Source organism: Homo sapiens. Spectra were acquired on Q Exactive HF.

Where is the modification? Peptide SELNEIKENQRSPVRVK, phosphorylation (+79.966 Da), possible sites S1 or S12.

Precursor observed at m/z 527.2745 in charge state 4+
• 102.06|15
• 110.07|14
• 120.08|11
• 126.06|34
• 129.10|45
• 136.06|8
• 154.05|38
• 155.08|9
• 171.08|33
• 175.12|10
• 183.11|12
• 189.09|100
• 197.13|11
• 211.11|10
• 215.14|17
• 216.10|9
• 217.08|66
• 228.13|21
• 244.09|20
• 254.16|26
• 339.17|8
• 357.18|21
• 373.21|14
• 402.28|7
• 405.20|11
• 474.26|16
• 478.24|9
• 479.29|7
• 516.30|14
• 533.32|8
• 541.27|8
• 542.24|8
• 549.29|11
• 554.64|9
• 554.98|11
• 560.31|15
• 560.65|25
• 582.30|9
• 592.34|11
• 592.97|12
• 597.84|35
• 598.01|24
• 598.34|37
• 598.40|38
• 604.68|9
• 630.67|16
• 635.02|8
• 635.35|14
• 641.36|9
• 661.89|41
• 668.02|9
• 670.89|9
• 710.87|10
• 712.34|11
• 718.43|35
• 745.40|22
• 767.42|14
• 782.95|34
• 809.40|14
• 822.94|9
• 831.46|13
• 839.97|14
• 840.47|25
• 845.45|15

Placement on S12 fits b(2) at 217.08, y(11)(3+) at 474.26 and y(15)(3+) at 630.67; placement on S1 does not. The modification sits at S12, so the peptide is SELNEIKENQRS[+79.9663]PVRVK.

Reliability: secure, 99%
Assignments: 189.09 [a(2)] | 217.08 [b(2)] | 129.10 [y(1)-H2O] | 661.89 [y(11)-H3PO4(2+)] | 598.40 [y(5)] | 598.34 [y(10)-H3PO4(2+) iso1] | 718.43 [y(12)-H3PO4(2+)] | 597.84 [y(10)-H3PO4(2+)] | 782.95 [y(13)-H3PO4(2+)] | 840.47 [y(14)-H3PO4(2+) iso1] | 228.13 [internal-LN] | 357.18 [internal-ELN] | 244.09 [internal-NE] | 630.67 [y(15)(3+)] | 474.26 [y(11)(3+)] | 102.06 [Imm-E] | 839.97 [y(14)-H3PO4(2+)] | 767.42 [y(12)(2+)] | 592.97 [y(14)(3+)] | 197.13 [internal-PV] | 710.87 [y(11)(2+)] | 822.94 [y(13)-H2O(2+)] | 582.30 [y(9)(2+)] | 216.10 [internal-NE-CO] | 533.32 [y(9)-H3PO4(2+)] | 339.17 [internal-ELN-H2O] | 402.28 [y(3)]